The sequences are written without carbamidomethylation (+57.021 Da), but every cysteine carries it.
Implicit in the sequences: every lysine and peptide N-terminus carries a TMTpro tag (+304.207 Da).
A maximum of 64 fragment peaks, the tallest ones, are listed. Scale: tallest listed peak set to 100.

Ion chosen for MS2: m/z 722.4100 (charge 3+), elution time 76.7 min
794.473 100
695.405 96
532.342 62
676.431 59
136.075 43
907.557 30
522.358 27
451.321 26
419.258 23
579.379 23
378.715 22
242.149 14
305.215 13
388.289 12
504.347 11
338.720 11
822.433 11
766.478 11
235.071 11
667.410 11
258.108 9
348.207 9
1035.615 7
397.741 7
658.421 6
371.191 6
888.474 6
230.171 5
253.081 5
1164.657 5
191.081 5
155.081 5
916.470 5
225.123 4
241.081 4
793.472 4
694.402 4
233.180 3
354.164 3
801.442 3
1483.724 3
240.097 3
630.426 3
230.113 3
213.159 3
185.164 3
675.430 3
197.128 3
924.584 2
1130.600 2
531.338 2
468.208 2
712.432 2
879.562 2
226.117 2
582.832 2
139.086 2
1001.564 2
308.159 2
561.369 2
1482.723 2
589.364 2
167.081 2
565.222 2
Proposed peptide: NIYVLQELDN[-17.0265]PGAK - more likely than not, 75%; alternatively another sequence or form - less likely, 25%
Peak annotations:
136.075	Y immonium
155.081	int(PG)
185.164	int(VL-28)
213.159	int(VL)
226.117	int(PGA)
230.113	int(QE-28)
240.097	int(QE-18)
242.149	int(LQ)
258.108	int(QE)
305.215	whole tag
338.720	y4(2+)
371.191	int(LQE)
378.715	y5-17(2+)
419.258	b1
451.321	y1
504.347	a2
522.358	y2
532.342	b2
561.369	y3-18
579.379	y3
658.421	y4-18
667.410	a3
676.431	y4
695.405	b3
766.478	a4
794.473	b4
879.562	a5
888.474	y6
907.557	b5
1001.564	y7
1035.615	b6
1130.600	y8
1164.657	b7

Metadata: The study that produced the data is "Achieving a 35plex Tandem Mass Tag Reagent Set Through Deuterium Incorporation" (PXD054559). Sample species: Homo sapiens. Sample conditions: material: cells. The enzyme used for digestion was trypsin. Acquired with HCD fragmentation.